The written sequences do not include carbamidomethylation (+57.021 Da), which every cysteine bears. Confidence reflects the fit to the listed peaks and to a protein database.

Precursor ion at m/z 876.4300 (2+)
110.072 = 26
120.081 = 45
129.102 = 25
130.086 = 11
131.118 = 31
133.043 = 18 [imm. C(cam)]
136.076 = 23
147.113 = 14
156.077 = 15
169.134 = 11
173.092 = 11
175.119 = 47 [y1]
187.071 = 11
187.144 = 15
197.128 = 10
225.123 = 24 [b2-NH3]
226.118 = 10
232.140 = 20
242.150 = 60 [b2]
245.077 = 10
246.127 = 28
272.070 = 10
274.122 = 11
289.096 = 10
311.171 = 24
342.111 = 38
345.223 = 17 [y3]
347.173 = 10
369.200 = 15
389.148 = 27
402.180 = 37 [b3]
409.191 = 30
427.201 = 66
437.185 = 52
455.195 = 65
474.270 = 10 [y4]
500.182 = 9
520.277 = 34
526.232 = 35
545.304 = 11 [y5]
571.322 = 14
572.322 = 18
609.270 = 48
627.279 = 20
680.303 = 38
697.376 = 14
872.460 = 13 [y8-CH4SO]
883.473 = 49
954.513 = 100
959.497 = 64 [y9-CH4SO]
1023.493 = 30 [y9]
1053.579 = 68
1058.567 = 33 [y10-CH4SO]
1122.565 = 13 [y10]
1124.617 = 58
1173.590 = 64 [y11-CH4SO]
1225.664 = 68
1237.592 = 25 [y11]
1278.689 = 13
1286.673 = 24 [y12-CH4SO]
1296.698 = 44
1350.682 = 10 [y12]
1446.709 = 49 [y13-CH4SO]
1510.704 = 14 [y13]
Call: IQCIDVSMM(+15.99)LAEAVR, 50%; or IQCIDVSM(+15.99)MLAEAVR, 45%
The site of the modification is ambiguous.

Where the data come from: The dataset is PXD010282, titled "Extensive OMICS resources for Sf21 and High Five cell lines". The study's record names Spodoptera frugiperda and Trichoplusia ni. Experimental condition: strain: Sf21; material: cells; extract: tryptic peptides, high pH reversed-phase prefractionated; method: MaxQuant Andromeda peak list, HCD FTMS. Digest: trypsin. These are deconvoluted peaks, so an ion of higher charge, the precursor included, can appear at its 1+ m/z.